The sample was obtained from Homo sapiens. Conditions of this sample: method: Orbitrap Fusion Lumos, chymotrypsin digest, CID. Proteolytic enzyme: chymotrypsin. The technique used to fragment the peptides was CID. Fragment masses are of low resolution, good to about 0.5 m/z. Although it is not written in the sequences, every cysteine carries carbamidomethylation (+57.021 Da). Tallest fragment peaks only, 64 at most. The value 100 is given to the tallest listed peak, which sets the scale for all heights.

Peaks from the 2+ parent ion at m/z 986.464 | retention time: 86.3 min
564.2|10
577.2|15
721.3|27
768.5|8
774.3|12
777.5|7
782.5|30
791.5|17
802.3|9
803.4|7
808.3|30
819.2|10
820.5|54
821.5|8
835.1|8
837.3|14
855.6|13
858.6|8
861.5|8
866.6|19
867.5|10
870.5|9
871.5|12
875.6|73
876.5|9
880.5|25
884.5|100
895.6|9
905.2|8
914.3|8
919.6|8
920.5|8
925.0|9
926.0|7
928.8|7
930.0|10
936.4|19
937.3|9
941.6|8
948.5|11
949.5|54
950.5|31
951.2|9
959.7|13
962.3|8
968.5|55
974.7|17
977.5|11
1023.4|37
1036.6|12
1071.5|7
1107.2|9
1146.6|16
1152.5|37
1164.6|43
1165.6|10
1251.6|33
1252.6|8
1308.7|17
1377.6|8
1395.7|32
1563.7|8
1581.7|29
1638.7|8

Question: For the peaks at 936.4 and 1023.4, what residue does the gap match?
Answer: The match is serine (S): gap 87.0, residue mass 87.0.

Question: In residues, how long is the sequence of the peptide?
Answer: Its length is 18 residues.

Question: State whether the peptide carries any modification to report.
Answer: The answer is no.

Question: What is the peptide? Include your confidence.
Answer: VLGNTHVVESQSGSWGEW (confident, 99%)

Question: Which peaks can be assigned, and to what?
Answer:
  577.2 y4
  721.3 y6 or b7
  791.5 b15(2+)
  808.3 y7
  820.5 b8
  821.5 b8 13C
  871.5 y16-H2O(2+)
  880.5 y16(2+)
  884.5 b17(2+)
  936.4 y8
  937.3 y8 13C
  949.5 b9
  950.5 b9 13C
  977.5 precursor-H2O(2+)
  1023.4 y9
  1036.6 b10
  1146.6 b11-H2O
  1152.5 y10
  1164.6 b11
  1165.6 b11 13C
  1251.6 y11 or b12
  1308.7 b13
  1377.6 b14-H2O
  1395.7 b14
  1563.7 b15-H2O
  1581.7 b15
  1638.7 b16

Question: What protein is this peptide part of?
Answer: Vitelline membrane outer layer protein 1 homolog (VMO1, Q7Z5L0), residues 91 to 108.